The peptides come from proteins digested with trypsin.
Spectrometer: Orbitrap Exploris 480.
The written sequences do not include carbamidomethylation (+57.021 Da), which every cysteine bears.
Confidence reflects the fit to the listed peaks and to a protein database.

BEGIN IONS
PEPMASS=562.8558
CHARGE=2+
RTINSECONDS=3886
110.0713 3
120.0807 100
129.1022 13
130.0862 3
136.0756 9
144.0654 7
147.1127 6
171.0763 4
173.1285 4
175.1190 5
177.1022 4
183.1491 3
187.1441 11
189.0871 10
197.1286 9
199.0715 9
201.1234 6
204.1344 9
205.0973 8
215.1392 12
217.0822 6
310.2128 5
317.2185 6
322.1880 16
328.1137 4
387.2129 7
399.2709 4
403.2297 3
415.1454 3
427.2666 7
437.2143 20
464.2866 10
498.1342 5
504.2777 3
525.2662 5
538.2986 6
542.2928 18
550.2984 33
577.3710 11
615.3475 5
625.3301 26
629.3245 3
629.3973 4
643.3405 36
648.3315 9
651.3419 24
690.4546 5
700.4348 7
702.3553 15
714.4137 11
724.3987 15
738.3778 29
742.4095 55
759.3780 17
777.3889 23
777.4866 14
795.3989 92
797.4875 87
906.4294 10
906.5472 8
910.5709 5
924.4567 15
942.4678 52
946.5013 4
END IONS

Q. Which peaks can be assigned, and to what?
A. 147.1127 y1, 629.3973 y6, 700.4348 y7, 797.4875 y8, 910.5709 y9, 215.1392 b2, 129.1022 y1-H2O, 130.0862 y1-NH3, 197.1286 b2-H2O, 310.2128 b3-H2O, 187.1441 a2

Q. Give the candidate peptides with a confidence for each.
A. LTIPAANALLK
Assignment confidence: 99%

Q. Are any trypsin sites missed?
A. Zero missed sites.

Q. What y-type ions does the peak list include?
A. y1, y6, y7, y8 and y9.

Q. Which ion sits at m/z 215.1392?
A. The ion observed at m/z 215.1392 is b2. It represents the first 2 residues (LT), charge 1+.

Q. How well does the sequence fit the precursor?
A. Theoretical m/z = 562.8555, thus error = +0.5 ppm.